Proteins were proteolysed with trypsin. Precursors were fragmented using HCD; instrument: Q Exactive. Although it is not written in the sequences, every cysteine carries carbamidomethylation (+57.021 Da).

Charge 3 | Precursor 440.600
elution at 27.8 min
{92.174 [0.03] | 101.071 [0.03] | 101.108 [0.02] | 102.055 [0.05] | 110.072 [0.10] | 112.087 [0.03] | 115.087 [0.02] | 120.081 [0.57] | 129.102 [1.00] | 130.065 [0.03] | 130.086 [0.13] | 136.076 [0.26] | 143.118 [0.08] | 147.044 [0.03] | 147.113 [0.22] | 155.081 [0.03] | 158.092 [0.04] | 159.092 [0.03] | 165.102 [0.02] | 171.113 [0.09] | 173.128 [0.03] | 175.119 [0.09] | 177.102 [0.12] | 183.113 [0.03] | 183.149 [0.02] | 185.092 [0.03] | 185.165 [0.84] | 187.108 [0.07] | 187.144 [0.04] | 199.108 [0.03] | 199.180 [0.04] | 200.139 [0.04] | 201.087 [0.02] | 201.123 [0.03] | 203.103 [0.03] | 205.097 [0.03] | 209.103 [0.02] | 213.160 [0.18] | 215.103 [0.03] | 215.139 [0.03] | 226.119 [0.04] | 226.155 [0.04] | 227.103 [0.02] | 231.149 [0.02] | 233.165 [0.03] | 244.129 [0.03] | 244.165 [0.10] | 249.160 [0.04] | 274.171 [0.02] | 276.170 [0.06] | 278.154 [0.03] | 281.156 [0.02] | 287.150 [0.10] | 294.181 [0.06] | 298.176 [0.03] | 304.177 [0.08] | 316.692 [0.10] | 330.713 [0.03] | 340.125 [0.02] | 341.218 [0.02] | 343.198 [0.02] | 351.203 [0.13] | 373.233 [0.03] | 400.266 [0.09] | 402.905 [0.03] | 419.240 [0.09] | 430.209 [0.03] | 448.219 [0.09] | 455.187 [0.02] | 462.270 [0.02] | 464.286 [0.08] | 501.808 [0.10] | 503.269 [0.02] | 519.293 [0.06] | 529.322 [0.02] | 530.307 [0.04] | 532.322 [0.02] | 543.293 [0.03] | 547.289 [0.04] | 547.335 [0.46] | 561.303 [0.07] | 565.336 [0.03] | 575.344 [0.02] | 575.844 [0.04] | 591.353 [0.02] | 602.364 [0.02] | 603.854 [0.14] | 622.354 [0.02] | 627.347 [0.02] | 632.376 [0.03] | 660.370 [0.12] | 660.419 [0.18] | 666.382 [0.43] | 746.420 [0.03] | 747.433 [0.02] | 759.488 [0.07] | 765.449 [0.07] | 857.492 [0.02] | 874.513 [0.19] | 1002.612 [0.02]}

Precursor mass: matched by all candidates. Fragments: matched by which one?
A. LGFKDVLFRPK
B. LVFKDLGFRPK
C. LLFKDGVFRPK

LGFKDVLFRPK (A).

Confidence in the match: 0.99
Identified fragments: 129.102 (y1-18), 120.081 (F immonium), 547.335 (y4), 147.113 (y1), 874.513 (y7), 660.419 (y5), 603.854 (y10^2), 130.086 (y1-17), 660.370 (b6), 244.165 (y2), 501.808 (y8^2), 400.266 (y3), 171.113 (b2), 448.219 (internal-GFKD), 143.118 (a2), 759.488 (y6), 561.303 (b5), 226.155 (y2-18), 530.307 (y4-17), 330.713 (y5^2), 632.376 (a6), 402.905 (y10^3), 112.087 (R-17 immonium), 543.293 (b5-18), 101.108 (K immonium), 575.344 (y9^2), 281.156 (b5^2), 529.322 (y4-18), 343.198 (internal-KDV), 274.171 (y4^2), 857.492 (y7-17), 1002.612 (y8)